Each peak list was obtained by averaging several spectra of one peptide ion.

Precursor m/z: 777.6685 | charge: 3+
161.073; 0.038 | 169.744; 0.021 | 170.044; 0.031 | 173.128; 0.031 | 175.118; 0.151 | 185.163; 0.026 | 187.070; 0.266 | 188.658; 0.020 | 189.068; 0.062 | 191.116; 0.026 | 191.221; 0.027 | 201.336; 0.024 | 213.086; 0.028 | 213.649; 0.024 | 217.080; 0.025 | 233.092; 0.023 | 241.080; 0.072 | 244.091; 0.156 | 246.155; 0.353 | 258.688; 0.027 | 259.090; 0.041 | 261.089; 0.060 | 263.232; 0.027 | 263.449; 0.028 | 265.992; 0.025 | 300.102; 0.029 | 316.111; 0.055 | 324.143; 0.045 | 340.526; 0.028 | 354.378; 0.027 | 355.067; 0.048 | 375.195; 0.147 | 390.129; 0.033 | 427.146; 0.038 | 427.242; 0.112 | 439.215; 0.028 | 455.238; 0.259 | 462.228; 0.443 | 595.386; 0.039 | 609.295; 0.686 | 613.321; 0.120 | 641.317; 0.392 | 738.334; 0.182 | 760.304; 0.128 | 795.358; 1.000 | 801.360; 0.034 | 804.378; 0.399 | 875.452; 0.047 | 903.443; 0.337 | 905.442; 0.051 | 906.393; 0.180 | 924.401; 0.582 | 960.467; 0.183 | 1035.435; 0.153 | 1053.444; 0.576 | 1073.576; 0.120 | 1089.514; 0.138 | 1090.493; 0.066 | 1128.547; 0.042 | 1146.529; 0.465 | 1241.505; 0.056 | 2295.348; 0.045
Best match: FVYWYVGESM(ox)EEGEFSEAR
Estimated confidence: 98%
Theoretical neutral mass: 2329.9838 Da; Intensity explained: 55%; Backbone bonds with an ion: 9 of 18
Fragment assignments: y1 (175.12); internal-GE (187.07); internal-ES (217.08); internal-EE-H2O (241.08); y2 (246.16); internal-EE (259.09); internal-EEG (316.11); y3 (375.20); y4 (462.23); y5 (609.30); y6 (738.33); y7 (795.36); y8-H2O (906.39); y8 (924.40); y9-H2O (1035.44); y9 (1053.44)

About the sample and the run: Organism(s): Mus musculus. Fragmentation: HCD.